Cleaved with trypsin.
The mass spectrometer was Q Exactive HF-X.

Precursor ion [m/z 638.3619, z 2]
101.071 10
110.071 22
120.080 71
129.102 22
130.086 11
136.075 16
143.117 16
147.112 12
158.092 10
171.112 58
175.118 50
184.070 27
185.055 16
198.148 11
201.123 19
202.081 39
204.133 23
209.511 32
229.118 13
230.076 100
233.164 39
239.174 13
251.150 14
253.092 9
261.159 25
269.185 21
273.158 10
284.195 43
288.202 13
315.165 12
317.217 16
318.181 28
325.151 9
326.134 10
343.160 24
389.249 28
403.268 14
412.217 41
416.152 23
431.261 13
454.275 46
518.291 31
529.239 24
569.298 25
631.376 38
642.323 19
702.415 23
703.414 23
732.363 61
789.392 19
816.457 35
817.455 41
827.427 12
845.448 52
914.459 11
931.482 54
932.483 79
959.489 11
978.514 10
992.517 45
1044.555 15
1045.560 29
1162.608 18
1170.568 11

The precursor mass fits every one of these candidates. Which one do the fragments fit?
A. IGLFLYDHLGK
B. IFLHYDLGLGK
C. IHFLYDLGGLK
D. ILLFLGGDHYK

Candidate A, IGLFLYDHLGK.

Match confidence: highly likely
Annotation:
110.07  imm(H)
120.08  imm(F)
129.10  y1-H2O
130.09  y1-NH3
136.08  imm(Y)
143.12  a2
147.11  y1
171.11  b2
204.13  y2
284.20  b3
317.22  y3
318.18  int GLF
403.27  a4
416.15  int YDH
431.26  b4
454.28  y4
529.24  int LYDH
569.30  y5
732.36  y6
827.43  y7-H2O
845.45  y7
959.49  b8
992.52  y8
1162.61  y10
Further peaks fit a co-eluting peptide: NDLDNALETLR (2+), giving y1 175.12, b2 230.08, y2 288.20, b3 343.16, y3 389.25, y4 518.29, y5 631.38, y6 702.42, y7 816.46, y8 931.48, y9 1044.56